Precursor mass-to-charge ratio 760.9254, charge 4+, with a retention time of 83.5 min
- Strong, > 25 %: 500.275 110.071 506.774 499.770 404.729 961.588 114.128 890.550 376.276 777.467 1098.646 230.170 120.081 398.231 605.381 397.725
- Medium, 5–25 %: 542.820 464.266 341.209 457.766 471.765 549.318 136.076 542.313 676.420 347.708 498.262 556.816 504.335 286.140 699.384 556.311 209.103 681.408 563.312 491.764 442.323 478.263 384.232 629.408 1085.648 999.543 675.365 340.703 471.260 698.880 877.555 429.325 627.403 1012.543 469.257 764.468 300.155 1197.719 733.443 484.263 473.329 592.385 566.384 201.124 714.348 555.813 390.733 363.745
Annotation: 376.276 = y1 +K[TMT6plex] | 504.335 = y2 +Q | 605.381 = y3 +T | 676.420 = y4 +A | 777.467 = y5 +T | 890.550 = y6 +I | 961.588 = y7 +A | 1098.646 = y8 +H | 1197.719 = y9 +V | 442.323 = b2 +[TMT6plex]-VI | 347.708 = b4^2 +HD | 398.231 = b5^2 +T | 471.765 = b6^2 +F | 999.543 = b7 +G | 500.275 = b7^2 | 556.816 = b8^2 +I | 699.384 = b11^2 +VEG | 201.124 = TV internal | 209.103 = HA internal | 286.140 = VEG internal | 300.155 = EGL internal | 110.071 = immonium H | 120.081 = immonium F | 230.170 = intact tag
Leading candidate: [TMT6plex]-VIHDTFGIVEGLMTTVHAITATQK[TMT6plex] [favoured, 75%]

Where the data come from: The sample was prepared from Mus musculus. Sample details: strain: C57BL/6N; sex: male and female mixed in TMT set. Digest: trypsin. Tandem mass spectra were obtained on Orbitrap Exploris 240 by means of HCD fragmentation.